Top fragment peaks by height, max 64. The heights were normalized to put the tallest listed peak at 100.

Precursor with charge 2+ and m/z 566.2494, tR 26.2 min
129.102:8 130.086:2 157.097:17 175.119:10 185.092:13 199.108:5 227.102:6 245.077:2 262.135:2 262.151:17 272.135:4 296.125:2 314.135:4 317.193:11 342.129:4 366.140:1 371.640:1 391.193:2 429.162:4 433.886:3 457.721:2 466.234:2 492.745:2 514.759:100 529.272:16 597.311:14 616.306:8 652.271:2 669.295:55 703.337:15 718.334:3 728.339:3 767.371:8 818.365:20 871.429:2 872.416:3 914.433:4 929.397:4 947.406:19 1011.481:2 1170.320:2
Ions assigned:
ion	m/z
y8	818.365
y9	947.406
a2	157.097
y5	529.272
y7	703.337
b2	185.092
y3	317.193
y1	175.119
y6	616.306
b3	314.135
int PED	342.129
b4	429.162
y9-H2O	929.397
b3-H2O	296.125
ID: SPEDSSPDAAR
Match confidence: 99%
Also possible: nothing close
Calculated monoisotopic mass: 1130.4840 Da; Precursor error: +0.2 ppm; Matched intensity: 36%; Backbone bonds with an ion: 7 of 10; Protein match: Pro-adrenomedullin (ADM, P35318); Location: 79-89; Organism: Homo sapiens; Neutral mass: 1130.484 Da; Order not shown by the fragments: S1-P2, P7-D8

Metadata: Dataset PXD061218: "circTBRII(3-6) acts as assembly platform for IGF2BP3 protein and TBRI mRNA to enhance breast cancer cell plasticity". The sample was taken from Homo sapiens. Sample details: strain: MDA-MB-231; material: cell lysate; extract: RNA pull-down with biotinylated antisense probe, on-bead tryptic digest. The digesting enzyme was trypsin. Mass spectrometer: Orbitrap Exploris 480. Fragmentation method: HCD.